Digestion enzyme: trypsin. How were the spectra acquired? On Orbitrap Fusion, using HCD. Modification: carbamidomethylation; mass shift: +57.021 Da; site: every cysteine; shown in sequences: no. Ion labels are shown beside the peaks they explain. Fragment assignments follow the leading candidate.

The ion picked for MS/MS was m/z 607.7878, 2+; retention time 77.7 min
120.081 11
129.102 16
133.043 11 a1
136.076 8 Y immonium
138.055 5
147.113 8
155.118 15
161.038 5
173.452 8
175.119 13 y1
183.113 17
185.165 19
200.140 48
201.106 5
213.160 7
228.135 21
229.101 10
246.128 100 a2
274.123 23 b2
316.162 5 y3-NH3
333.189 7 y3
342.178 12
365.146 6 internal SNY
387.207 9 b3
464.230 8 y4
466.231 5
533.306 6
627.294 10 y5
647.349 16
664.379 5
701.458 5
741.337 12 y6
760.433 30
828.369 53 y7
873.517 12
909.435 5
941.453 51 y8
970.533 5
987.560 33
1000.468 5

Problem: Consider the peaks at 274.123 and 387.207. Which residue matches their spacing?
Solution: The distance between the peaks is 113.084, which fits the residue mass of leucine or isoleucine (L/I), 113.084.

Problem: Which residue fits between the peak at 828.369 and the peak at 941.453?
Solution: The separation is 113.084, consistent with leucine or isoleucine (L/I) at residue mass 113.084.

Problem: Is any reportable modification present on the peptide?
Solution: No, nothing to report.

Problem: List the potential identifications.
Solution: CLLSNYMTGR
Match confidence: confident
Other possibilities: nothing close